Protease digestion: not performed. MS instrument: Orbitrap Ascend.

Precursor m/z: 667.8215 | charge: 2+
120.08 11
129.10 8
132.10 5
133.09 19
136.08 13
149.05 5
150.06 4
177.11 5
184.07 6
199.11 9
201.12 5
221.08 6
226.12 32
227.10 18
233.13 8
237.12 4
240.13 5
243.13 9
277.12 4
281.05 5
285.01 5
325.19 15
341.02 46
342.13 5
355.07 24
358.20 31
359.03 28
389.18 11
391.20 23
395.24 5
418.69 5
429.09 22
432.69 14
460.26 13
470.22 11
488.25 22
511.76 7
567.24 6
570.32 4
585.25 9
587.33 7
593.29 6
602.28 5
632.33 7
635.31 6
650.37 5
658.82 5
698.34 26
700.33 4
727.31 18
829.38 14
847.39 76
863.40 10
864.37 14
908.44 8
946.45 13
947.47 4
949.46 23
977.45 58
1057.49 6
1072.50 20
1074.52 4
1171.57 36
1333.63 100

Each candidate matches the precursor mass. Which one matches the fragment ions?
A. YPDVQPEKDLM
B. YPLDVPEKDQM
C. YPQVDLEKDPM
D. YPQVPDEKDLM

Result: D, YPQVPDEKDLM. In terms of matched b and y ions, the counts are 8 for A, 4 for B, 8 for C and 12 for D.

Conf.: 99%
Fragment assignments:
ion	m/z
y7	847.39
y10	1171.57
int. PDEKDL	698.34
b4	488.25
b9	1072.50
int. PQV	325.19
b7	829.38
y8	946.45
immonium Y	136.08
a4	460.26
int. PDEK	470.22
b3	389.18
int. PDEKD	585.25
a2	233.13
y9-17	1057.49
b10^2	593.29
y5	635.31
int. PDE	342.13
parent-18^2	658.82
y1	150.06
y9	1074.52
b6	700.33